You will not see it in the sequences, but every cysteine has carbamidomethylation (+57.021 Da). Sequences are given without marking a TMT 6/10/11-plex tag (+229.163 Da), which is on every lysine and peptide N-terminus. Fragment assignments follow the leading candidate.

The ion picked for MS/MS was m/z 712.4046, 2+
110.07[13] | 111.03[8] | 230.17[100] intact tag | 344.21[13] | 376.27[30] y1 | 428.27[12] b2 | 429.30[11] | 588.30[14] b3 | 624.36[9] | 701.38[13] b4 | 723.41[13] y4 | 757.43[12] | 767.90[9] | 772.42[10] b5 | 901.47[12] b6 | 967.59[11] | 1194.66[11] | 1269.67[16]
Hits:
1) PTCLAEFK - almost certain, 99%
Modified residues: only the fixed ones
Error: -0.0 ppm
Intensity explained: 65%
Bonds covered: 6 of 7
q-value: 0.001
Taxon: Homo sapiens
Observed mass: 1422.795 Da

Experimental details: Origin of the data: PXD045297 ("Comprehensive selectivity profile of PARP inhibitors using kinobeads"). Sample from Homo sapiens. Recorded for this sample: material: lysate mix of HEK293, K-562, HepG2 cells and placenta; method: kinobeads pull-down, TMT labelled. Digestion enzyme: trypsin.